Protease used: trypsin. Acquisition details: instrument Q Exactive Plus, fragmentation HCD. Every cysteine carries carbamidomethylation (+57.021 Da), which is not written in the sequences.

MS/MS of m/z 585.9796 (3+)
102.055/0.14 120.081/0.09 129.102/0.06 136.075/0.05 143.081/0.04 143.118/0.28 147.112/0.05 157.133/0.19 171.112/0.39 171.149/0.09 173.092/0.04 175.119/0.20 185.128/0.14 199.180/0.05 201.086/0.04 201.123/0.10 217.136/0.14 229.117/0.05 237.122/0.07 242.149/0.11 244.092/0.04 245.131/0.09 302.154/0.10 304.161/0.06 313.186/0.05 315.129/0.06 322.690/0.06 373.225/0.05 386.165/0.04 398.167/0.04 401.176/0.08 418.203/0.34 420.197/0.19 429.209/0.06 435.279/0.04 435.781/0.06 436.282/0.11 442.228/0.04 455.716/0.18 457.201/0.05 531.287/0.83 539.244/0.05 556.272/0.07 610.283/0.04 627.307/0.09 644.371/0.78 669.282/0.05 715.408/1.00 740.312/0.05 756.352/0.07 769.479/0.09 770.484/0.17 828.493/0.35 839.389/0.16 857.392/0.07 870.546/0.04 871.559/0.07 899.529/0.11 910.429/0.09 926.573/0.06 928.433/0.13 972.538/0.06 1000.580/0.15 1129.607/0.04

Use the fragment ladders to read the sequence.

Precursor: m/z 585.9796; charge: 3+; neutral mass: 1754.917 Da.

y ladder (C-terminus first), start = water + proton (19.018):
y1 175.119: +156.101 = R
y2 304.161: +129.042 = E
y3 418.203: +114.042 = N
y4 531.287: +113.084 = L/I
y5 644.371: +113.084 = L/I
y6 715.408: +71.037 = A
y7 828.493: +113.085 = L/I
y8 899.529: +71.036 = A
y9 1000.580: +101.051 = T
From the final y ion to the full peptide (MH+): 755.34 = an unassigned stretch

Reading from the N-terminal end, the b series starts at a proton (1.007):
b2 171.112: +170.105 = perhaps A + V, or G + L/I (order unknown)
b3 242.149: +71.037 = A
b4 313.186: +71.037 = A
b5 442.228: +129.042 = E
b6 556.272: +114.044 = N
b7 627.307: +71.035 = A
b8 756.352: +129.045 = E
b9 857.392: +101.040 = T
b10 928.433: +71.041 = A

From these steps alone: {170.105}AAENAETALALLNER. L = Leu or Ile.

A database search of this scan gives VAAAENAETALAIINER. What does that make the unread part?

170.105: VA, 170.106 by calculation
Peptide mass: 1754.916 Da (calculated).

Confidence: confident
Fragment assignments: 102.06 [imm(E)], 143.08 [int. AA], 143.12 [a2], 157.13 [int. AL-CO], 171.11 [b2], 173.09 [int. TA], 175.12 [y1], 185.13 [int. AL], 201.09 [int. AE], 242.15 [b3], 244.09 [int. EN], 304.16 [y2], 313.19 [b4], 315.13 [int. AEN], 322.69 [y5^2], 386.17 [int. AAEN], 401.18 [y3-NH3], 418.20 [y3], 442.23 [b5], 531.29 [y4], 539.24 [b6-NH3], 556.27 [b6], 610.28 [b7-NH3], 627.31 [b7], 644.37 [y5], 715.41 [y6], 756.35 [b8], 828.49 [y7], 839.39 [b9-H2O], 857.39 [b9], 899.53 [y8], 910.43 [b10-H2O], 928.43 [b10], 1000.58 [y9]